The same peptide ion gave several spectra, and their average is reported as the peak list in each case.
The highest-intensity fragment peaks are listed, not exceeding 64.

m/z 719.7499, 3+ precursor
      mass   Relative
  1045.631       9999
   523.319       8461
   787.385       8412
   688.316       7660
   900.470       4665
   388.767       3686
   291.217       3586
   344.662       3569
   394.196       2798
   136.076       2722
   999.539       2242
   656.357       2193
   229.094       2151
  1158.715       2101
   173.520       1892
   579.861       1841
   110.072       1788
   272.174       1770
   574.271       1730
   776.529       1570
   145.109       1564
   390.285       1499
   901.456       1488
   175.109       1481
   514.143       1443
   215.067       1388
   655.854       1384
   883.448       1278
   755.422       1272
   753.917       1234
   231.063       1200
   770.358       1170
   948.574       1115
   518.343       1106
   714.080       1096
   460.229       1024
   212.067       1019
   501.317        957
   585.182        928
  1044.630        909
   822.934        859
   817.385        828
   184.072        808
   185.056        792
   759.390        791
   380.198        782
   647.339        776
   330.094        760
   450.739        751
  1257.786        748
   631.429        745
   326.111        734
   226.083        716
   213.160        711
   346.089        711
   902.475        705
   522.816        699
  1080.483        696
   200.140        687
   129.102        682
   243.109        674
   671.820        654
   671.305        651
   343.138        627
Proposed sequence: (+144.10)-SNNNNVLVLPGDK(+144.10)NVK(+144.10)
Probability correct: 99%
Molecular formula: C85[13C]9H161N26[15N]3O28 | Backbone bonds with an ion: 11 of 15 | Residues whose order the peaks leave open: S1-N3, G11-D12, K13-N14
Fragment ions: {"tag ion": 145.109, "internal VL": 213.160, "internal NN": 229.094, "y1": 291.217, "internal NNN": 343.138, "y4++": 388.767, "y2": 390.285, "b3": 460.229, "y7++": 523.319, "b4": 574.271, "y8++": 579.861, "internal PGDK(+144.10)N": 656.357, "b5": 688.316, "precursor-NH3+++": 714.080, "internal PGDK(+144.10)NV": 755.422, "a6": 759.390, "b6-NH3": 770.358, "y4": 776.529, "b6": 787.385, "b7-NH3": 883.448, "b7": 900.470, "y6": 948.574, "b8": 999.539, "y7": 1045.631, "y8": 1158.715, "y9": 1257.786}

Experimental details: The origin of the sample is Plasmodium falciparum. Fragmented by HCD.